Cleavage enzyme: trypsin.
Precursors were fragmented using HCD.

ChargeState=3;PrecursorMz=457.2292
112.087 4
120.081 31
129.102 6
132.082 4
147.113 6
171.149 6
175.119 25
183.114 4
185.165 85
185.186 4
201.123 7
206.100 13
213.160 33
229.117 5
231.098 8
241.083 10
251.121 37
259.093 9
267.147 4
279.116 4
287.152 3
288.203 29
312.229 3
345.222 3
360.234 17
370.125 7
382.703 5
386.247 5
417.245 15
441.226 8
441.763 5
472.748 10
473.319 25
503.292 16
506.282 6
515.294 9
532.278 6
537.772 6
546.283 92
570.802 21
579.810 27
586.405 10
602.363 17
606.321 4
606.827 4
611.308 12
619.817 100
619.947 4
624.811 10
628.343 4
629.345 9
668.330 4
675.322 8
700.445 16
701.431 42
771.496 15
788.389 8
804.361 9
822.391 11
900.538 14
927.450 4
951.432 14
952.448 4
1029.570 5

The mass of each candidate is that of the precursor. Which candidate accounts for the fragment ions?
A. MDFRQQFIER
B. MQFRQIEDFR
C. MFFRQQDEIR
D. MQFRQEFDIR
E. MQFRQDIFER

MFFRQQDEIR, listed as C.

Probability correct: 99%
Peak assignments: y1 (175.119), y2 (288.203), y3 (417.245), y4 (532.278), y6 (788.389), y7(2+) (472.748), y8(2+) (546.283), y9(2+) (619.817), b2 (279.116), y8-NH3(2+) (537.772), y9-NH3(2+) (611.308), a2 (251.121), immonium R-NH3 (112.087), immonium F (120.081)
Further peaks fit a co-eluting peptide: LVEEEANILGRK, 3+, precursor 457.59. Ions: y1 (147.113), b2 (213.160), y3 (360.234), y4 (473.319), y5 (586.405), y6 (700.445), y9 (1029.570)